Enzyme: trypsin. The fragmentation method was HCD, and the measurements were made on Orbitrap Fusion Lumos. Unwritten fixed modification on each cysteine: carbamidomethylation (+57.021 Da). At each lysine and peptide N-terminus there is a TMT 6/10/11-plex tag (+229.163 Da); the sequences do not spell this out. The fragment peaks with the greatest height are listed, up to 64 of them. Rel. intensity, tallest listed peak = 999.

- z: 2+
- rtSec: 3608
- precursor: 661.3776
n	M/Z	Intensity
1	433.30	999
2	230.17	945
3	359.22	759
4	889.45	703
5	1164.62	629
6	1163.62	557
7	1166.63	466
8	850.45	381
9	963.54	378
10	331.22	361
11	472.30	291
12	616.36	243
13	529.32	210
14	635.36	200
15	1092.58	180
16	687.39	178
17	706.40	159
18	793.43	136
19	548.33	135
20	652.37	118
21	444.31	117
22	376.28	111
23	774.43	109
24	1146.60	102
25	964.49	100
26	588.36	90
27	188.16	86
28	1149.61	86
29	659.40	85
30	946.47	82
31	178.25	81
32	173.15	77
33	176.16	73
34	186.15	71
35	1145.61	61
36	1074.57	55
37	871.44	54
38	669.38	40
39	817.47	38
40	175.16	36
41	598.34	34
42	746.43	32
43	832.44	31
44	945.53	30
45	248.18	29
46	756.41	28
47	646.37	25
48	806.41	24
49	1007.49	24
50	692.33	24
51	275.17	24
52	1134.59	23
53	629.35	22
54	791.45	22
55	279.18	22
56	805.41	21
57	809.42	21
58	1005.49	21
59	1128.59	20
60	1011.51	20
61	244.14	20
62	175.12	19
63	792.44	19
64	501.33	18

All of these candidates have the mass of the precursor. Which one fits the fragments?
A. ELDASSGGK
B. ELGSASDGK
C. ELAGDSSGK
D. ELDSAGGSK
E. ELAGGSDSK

Which one? B, ELGSASDGK.

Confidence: almost certain, 99%
What each peak is: cleaved tag 230.17; a1+ 331.22; b1+ 359.22; y1+ 376.28; y2+ 433.30; a2+ 444.31; b2+ 472.30; a3+ 501.33; b3+ 529.32; y3+ 548.33; a4+ 588.36; b4-H2O+ 598.34; b4+ 616.36; y4+ 635.36; precursor-H2O++ 652.37; a5+ 659.40; b5-H2O+ 669.38; b5+ 687.39; y5+ 706.40; a6+ 746.43; b6-H2O+ 756.41; b6+ 774.43; y6+ 793.43; y7-H2O+ 832.44; y7+ 850.45; b7-H2O+ 871.44; b7+ 889.45; y8-H2O+ 945.53; b8+ 946.47; y8+ 963.54